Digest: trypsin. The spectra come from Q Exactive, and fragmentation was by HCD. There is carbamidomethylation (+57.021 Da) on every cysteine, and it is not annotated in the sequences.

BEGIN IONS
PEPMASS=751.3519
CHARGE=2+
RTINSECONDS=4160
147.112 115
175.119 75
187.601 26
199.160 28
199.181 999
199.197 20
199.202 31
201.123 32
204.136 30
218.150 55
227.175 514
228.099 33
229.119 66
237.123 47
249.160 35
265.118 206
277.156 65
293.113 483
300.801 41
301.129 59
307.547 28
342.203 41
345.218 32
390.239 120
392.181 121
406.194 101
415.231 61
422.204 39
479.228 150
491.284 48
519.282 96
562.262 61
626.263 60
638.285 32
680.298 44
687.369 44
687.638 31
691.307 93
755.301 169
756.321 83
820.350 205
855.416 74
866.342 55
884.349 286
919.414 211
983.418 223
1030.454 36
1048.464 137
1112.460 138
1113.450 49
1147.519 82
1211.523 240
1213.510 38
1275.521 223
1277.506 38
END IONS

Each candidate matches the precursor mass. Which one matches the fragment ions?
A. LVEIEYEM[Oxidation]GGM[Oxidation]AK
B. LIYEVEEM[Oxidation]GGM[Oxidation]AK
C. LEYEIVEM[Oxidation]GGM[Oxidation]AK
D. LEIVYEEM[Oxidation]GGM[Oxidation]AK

B

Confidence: 99%
Ion assignments: y1 = 147.11; a2 = 199.18; y2-NH3 = 201.12; y2 = 218.15; b2 = 227.18; EV internal = 229.12; IY-CO internal = 249.16; YE-CO internal = 265.12; IY internal = 277.16; YE internal = 293.11; b3 = 390.24; YEV internal = 392.18; IYE internal = 406.19; y5-CH4SO = 415.23; y4 = 422.20; y5 = 479.23; a4 = 491.28; b4 = 519.28; y6-CH4SO = 562.26; y6 = 626.26; y7-CH4SO = 691.31; y7 = 755.30; y8-CH4SO = 820.35; y8-H2O = 866.34; y8 = 884.35; y9-CH4SO = 919.41; y9 = 983.42; y10-CH4SO = 1048.46; y10 = 1112.46; y11-CH4SO = 1211.52; y11 = 1275.52